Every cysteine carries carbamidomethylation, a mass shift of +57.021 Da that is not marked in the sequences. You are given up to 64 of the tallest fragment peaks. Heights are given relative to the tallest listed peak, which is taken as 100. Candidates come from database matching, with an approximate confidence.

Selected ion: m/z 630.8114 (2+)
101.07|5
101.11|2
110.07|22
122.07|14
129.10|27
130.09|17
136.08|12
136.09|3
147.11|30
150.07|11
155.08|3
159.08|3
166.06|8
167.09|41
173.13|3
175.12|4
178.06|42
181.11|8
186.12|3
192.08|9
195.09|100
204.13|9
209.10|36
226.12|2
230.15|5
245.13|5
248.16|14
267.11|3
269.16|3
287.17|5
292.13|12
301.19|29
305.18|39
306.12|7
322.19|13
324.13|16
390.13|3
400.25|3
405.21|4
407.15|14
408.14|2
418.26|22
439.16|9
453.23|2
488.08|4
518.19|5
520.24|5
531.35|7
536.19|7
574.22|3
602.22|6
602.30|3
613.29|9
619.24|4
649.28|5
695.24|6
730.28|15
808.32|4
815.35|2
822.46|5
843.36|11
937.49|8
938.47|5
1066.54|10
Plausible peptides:
- GHEDYQIIGTK, 99%
Theoretical neutral mass: 1259.6146 Da
Backbone bonds with an ion: 10 of 10
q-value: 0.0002
Residues whose order the peaks leave open: none
Peak identities:
- b2, 195.09
- a2, 167.09
- y3, 305.18
- y1, 147.11
- y1-H2O, 129.10
- imm H, 110.07
- y4, 418.26
- y1-NH3, 130.09
- b3, 324.13
- b6, 730.28
- internal-DYQ, 407.15
- y2, 248.16
- internal-YQ, 292.13
- imm Y, 136.08
- b7, 843.36
- y9, 1066.54
- b4, 439.16
- y8, 937.49
- b3-H2O, 306.12
- y5, 531.35
- internal-EDYQ, 536.19
- b5, 602.22
- imm Q, 101.07
- y7, 822.46
- y3-H2O, 287.17
- y2-H2O, 230.15
- internal-DYQI, 520.24
- internal-YQI, 405.21
- internal-HE, 267.11
- y4-H2O, 400.25
- a5, 574.22
- internal-GT, 159.08
- y10^2+, 602.30
- imm K, 101.11

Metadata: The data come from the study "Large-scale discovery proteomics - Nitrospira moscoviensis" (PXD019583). The sample analysed here came from Nitrospira moscoviensis. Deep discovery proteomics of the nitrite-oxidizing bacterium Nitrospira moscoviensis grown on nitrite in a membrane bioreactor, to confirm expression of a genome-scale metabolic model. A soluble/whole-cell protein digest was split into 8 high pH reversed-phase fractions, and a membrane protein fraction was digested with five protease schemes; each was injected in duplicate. Conditions of this sample: run type: fraction series; strain: M-1; genome: NZ_CP011801.1; material: cells; medium: NOB mineral salts medium with nitrite; setting: membrane bioreactor, steady state; extract: soluble protein fraction, high pH reversed-phase fractionated; fraction: high pH fraction 3. Proteolytic enzyme: trypsin. Spectrometer: Q Exactive.